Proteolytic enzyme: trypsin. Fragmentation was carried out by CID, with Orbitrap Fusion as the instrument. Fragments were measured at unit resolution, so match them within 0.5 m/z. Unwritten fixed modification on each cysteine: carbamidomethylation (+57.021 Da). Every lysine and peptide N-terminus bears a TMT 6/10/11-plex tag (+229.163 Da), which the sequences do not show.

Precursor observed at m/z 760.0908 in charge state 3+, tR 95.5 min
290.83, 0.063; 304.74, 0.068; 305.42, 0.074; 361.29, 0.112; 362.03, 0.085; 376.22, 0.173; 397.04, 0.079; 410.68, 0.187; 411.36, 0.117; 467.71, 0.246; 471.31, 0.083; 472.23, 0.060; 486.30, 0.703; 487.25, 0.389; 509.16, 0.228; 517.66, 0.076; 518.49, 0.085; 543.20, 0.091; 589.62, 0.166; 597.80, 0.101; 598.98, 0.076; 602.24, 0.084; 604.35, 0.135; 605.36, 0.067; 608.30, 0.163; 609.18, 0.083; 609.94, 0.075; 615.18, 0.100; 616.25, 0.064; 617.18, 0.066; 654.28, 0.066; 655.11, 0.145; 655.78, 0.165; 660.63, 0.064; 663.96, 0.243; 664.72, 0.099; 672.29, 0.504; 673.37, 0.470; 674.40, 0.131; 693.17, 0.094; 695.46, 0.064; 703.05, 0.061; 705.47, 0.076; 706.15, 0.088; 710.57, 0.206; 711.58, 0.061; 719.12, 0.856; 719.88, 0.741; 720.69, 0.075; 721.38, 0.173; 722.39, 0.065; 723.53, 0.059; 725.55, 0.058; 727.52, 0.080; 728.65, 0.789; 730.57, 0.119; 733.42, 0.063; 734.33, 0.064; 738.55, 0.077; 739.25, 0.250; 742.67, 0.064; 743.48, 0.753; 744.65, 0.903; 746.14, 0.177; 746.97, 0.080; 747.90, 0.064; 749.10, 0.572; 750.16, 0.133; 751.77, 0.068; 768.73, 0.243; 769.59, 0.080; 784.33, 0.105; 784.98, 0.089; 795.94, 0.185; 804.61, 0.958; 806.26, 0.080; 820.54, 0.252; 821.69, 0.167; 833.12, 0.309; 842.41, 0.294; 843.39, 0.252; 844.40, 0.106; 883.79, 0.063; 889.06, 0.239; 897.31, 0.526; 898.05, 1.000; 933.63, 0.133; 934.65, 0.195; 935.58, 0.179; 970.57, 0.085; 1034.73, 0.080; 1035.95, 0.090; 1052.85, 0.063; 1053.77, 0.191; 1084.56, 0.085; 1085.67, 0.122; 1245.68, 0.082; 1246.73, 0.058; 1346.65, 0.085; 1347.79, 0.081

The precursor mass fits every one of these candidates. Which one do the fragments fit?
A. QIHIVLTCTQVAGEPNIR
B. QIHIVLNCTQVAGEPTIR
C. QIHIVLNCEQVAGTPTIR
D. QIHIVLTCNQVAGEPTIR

Candidate D: QIHIVLTCNQVAGEPTIR.

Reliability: firm, 99%
Fragment annotation:
486.30 y4
615.18 y5
672.29 y6
743.48 y7
842.41 y8
970.57 y9
1084.56 y10
543.20 y10++
471.31 b2
608.30 b3
304.74 b3++
721.38 b4
361.29 b4++
820.54 b5
410.68 b5++
933.63 b6
1034.73 b7
655.11 b9++
719.12 b10++
768.73 b11++
897.31 b14++
1052.85 b17++
654.28 y6-H2O
609.18 b3 isotope
722.39 b4 isotope
821.69 b5 isotope